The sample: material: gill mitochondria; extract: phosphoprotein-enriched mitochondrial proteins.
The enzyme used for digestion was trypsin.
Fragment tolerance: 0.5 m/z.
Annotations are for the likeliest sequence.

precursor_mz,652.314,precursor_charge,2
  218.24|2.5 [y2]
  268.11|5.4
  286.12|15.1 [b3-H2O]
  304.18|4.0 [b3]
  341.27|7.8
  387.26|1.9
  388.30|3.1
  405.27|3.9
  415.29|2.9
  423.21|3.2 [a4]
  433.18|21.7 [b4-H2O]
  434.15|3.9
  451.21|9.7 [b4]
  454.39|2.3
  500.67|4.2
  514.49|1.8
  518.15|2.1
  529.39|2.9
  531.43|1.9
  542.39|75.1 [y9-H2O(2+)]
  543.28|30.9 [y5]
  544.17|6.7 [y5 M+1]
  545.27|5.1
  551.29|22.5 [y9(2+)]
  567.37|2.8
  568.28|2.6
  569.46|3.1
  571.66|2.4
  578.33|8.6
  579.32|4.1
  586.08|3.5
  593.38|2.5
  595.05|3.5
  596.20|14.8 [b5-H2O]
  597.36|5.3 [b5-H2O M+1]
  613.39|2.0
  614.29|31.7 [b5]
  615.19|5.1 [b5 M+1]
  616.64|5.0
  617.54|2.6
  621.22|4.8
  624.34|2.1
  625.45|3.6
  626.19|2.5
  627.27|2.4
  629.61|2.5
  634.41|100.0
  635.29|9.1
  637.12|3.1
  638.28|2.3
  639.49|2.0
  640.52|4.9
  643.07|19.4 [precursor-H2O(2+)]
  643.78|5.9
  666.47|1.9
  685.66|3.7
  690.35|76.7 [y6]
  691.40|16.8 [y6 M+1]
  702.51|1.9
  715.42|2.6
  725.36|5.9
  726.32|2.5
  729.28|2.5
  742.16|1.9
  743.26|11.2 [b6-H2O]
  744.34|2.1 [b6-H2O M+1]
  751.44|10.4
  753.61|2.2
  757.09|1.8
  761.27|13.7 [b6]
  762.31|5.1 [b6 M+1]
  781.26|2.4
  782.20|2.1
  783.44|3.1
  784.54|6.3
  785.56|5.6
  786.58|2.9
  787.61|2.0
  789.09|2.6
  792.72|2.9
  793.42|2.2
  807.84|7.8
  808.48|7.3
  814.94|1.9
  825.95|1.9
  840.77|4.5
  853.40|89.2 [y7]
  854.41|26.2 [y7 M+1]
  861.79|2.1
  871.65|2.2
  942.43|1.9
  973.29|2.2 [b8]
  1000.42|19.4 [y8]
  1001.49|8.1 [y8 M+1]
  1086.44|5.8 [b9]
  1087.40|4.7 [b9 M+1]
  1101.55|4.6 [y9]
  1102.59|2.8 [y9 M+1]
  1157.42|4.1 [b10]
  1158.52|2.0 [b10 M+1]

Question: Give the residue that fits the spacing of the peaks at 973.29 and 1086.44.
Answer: Between the peaks lies a gap of 113.15, matching leucine or isoleucine (L/I), for which the residue mass is 113.08.

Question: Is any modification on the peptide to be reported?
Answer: No, there is none to report.

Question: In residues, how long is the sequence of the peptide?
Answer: It has 11 residues.

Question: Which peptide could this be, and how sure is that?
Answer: DSTFYFPDIAK
Probability: 99%

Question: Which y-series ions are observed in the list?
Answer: y2, y5, y6, y7, y8 and y9.